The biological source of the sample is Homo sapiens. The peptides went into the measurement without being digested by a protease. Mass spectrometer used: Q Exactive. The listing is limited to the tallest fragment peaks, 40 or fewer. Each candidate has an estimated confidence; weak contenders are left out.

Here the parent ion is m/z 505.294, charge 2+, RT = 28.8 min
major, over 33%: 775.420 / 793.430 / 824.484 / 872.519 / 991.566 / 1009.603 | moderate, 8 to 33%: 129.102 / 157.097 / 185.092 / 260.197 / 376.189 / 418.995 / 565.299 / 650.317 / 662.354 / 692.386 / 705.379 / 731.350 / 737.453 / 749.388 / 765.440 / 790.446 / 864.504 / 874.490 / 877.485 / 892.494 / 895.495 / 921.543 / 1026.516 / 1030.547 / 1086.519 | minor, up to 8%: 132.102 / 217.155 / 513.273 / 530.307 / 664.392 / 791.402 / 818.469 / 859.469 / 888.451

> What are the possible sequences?
HPRTSITVV, secure

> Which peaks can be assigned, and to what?
775.42 = b7-H2O+, 793.43 = b7+, 872.52 = y8+, 892.49 = b8+, 864.50 = a8+, 874.49 = b8-H2O+, 692.39 = b6+, 765.44 = a7+, 217.16 = y2+, 664.39 = a6+